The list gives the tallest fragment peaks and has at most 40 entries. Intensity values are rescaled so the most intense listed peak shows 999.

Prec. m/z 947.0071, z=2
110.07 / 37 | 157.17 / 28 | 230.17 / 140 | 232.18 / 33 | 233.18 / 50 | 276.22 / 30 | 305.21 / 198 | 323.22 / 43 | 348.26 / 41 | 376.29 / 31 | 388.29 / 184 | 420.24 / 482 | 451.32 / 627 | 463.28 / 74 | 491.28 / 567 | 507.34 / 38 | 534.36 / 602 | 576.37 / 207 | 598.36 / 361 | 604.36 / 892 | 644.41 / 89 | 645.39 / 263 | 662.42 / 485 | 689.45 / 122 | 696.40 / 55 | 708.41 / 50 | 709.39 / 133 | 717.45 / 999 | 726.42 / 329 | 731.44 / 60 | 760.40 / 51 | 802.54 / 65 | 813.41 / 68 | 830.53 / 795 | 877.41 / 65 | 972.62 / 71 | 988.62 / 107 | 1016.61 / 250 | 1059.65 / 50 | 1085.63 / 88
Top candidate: [TMTpro]-DALLLWC[Trioxidation]QM[Oxidation]K[TMTpro], 90%
PTMs: a TMTpro tag on the N-terminus, trioxidation on C7, oxidation on M9 and a TMTpro tag on K10
Theoretical neutral mass: 1892.0033 Da
Precursor mass error: -1.9 ppm
Bond coverage: 9 of 9
Measured neutral mass: 1892.000 Da
Stretches of unproven order: none
Annotation:
305.21 cleaved tag
420.24 b1
451.32 y1
463.28 a2
491.28 b2
534.36 y2-CH4SO
576.37 a3
598.36 y2
604.36 b3
662.42 y3-CH4SO
689.45 a4
708.41 y3-H2O
709.39 y3-NH3
717.45 b4
726.42 y3
802.54 a5
813.41 y4-CH4SO
830.53 b5
877.41 y4
988.62 a6
1016.61 b6

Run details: Sample from Homo sapiens. Protease used: trypsin. The data come from Q Exactive HF-X. Processing: isotope clusters collapsed and converted to charge 1; other peaks left as measured.